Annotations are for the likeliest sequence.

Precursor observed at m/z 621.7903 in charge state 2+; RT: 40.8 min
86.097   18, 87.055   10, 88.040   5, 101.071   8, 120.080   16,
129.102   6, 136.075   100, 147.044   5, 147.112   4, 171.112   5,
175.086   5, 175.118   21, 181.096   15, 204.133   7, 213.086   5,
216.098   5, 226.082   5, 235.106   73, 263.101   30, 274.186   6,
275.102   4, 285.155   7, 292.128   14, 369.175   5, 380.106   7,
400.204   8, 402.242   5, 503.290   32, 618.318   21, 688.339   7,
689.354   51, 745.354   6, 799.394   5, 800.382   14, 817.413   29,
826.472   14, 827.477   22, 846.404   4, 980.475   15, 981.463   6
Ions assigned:
175.12,y_1
274.19,y_2
402.24,y_3
503.29,y_4
618.32,y_5
689.35,y_6
817.41,y_7
980.48,y_8
263.10,b_2
799.39,y_7-H2O
800.38,y_7-NH3
400.20,y_7-H2O++
88.04,a_1
235.11,a_2
292.13,YQ internal
101.07,Q immonium
120.08,F immonium
136.08,Y immonium
What it could be:
1. DFYQADTQVR 99%
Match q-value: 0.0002 | Source protein: 2-isopropylmalate synthase (leuA, A0A0K2G8K3) | Species: Nitrospira moscoviensis

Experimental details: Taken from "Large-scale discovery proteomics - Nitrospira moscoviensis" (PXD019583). Species sampled: Nitrospira moscoviensis. Sample conditions: run type: fraction series; strain: M-1; genome: NZ_CP011801.1; material: cells; medium: NOB mineral salts medium with nitrite; setting: membrane bioreactor, steady state; extract: soluble protein fraction, high pH reversed-phase fractionated; fraction: high pH fraction 2. Proteins were subjected to digestion with trypsin. The instrument was Q Exactive.